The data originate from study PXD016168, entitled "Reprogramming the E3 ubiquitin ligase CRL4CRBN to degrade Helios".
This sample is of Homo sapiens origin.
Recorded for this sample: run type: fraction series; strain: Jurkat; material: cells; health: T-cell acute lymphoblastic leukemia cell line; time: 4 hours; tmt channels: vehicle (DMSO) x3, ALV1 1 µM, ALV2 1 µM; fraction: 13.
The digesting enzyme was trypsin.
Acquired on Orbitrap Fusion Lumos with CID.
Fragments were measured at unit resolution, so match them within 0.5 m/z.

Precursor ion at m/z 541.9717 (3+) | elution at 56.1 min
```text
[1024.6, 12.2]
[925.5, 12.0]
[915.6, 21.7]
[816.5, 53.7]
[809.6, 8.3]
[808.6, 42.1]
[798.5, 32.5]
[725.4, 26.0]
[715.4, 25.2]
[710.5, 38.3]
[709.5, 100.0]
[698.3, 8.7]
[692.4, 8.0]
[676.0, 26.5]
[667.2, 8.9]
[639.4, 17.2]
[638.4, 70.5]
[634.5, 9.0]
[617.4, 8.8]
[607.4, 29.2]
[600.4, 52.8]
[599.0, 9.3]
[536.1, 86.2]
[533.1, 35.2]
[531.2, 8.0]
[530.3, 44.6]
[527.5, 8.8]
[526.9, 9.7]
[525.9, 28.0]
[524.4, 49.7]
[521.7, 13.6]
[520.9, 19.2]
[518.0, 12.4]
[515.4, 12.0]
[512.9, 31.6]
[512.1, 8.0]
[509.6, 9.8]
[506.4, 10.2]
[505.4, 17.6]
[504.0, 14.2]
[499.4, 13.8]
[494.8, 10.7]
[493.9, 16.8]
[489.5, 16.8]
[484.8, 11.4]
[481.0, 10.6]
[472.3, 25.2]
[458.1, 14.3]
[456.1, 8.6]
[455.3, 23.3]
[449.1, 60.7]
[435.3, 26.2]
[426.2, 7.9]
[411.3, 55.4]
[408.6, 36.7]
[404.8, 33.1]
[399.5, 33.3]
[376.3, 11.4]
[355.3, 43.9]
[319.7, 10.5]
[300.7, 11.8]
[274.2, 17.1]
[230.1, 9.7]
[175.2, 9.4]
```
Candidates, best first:
  (tmt)-ELQN(deam)TVANLHVR (confident, 99%)
Molecular formula: C67[13C]4H119N20[15N]O22; Mass error: -0.6 ppm; Cleavages seen: 10 of 11; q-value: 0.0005; Protein match: Secretory carrier-associated membrane protein 2 (SCAMP2, O15127); Protein's organism: Homo sapiens; Residues the ladder does not order: E1-L2
Marked peaks:
mz,ion
175.2,y(1) +R
274.2,y(2) +V
411.3,y(3) +H
524.4,y(4) +L
638.4,y(5) +N
319.7,y(5)(2+)
709.5,y(6) +A
355.3,y(6)(2+)
808.6,y(7) +V
404.8,y(7)(2+)
455.3,y(8)(2+) +T
1024.6,y(9) +N(deam)
512.9,y(9)(2+)
472.3,b(2) +(tmt)-EL
600.4,b(3) +Q
715.4,b(4) +N(deam)
816.5,b(5) +T
915.6,b(6) +V
493.9,b(7)(2+) +A
607.4,b(9)(2+) +NL
676.0,b(10)(2+) +H
725.4,b(11)(2+) +V
692.4,y(6)-NH3
798.5,b(5)-H2O
484.8,b(7)-H2O(2+)
536.1,parent-H2O(3+)
639.4,y(5) 13C
710.5,y(6) 13C
809.6,y(7) 13C